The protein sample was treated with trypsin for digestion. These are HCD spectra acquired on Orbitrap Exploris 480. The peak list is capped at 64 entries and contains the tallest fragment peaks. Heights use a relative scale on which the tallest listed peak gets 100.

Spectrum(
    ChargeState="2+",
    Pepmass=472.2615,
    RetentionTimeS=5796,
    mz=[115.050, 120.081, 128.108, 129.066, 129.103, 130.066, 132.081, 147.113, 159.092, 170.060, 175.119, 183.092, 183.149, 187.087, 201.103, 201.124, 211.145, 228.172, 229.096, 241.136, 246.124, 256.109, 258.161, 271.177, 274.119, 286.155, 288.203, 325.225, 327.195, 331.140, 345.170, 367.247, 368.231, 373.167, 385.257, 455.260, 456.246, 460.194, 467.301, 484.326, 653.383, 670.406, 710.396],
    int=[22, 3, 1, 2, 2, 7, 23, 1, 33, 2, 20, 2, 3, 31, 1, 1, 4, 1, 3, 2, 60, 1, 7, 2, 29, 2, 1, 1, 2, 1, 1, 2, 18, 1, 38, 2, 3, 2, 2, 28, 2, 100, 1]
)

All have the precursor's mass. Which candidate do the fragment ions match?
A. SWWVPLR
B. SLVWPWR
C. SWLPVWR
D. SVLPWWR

A; SWWVPLR. The counts of b and y ions that match are 6 for A, 2 for B, 3 for C and 1 for D.

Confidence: near certain
Fragment assignments: imm(W) 159.09, y1 175.12, PL-28 internal 183.15, PL internal 211.15, a2 246.12, b2-18 256.11, WV-28 internal 258.16, y2-17 271.18, b2 274.12, WV internal 286.16, y2 288.20, y5-17^2 327.20, WW-28 internal 345.17, y3-18 367.25, y3-17 368.23, WW internal 373.17, y3 385.26, y4-17 467.30, y4 484.33, y5-17 653.38, y5 670.41